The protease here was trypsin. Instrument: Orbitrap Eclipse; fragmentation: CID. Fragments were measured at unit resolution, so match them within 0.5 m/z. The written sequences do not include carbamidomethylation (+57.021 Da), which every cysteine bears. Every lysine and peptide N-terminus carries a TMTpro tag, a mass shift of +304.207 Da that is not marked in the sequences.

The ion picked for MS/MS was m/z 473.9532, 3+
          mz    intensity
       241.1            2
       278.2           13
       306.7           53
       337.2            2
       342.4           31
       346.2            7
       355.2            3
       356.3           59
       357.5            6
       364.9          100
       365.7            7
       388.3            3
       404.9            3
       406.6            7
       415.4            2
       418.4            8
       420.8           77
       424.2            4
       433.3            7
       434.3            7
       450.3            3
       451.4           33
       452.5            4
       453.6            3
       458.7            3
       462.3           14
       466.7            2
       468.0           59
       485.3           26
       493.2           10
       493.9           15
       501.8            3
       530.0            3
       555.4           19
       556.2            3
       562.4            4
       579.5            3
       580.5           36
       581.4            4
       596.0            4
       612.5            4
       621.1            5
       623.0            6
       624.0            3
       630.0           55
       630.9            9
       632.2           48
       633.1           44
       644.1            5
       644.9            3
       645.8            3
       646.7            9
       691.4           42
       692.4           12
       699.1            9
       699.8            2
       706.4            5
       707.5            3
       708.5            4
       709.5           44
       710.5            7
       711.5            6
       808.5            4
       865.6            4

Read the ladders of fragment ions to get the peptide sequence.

The precursor's neutral mass is 1418.838 Da, given m/z 473.9532 and charge 3+.

y ladder as read from the C-terminus, with water plus a proton (19.018) as the base:
y1 451.4: +432.4 = K(+304.21)
y2 580.5: +129.1 = E
y3 709.5: +129.0 = E
y4 808.5: +99.0 = V
y5 865.6: +57.1 = G
Gap between the last y ion and the whole peptide (MH+): 554.2 = a gap that could be H + L/I, or S + Y, after taking off the terminal +304.21

b series, N-terminal residue first, counted from a proton (1.007):
b1 418.4: +417.4 = L/I with the terminal +304.21
b2 555.4: +137.0 = H
b3 612.5: +57.1 = G

The peptide comes out as LHGVEEK, calculated mass 1418.838 Da. The ladders do not distinguish L from I.

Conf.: 99%
Annotated peaks: 278.2 [b2++] | 306.7 [b3++] | 356.3 [b4++] | 404.9 [y4++] | 418.4 [b1] | 420.8 [b5++] | 451.4 [y1] | 452.5 [y1 M+1] | 468.0 [parent-H2O+++] | 485.3 [b6++] | 555.4 [b2] | 556.2 [b2 M+1] | 562.4 [y2-H2O] | 580.5 [y2] | 581.4 [y2 M+1] | 612.5 [b3] | 709.5 [y3] | 710.5 [y3 M+1] | 808.5 [y4] | 865.6 [y5]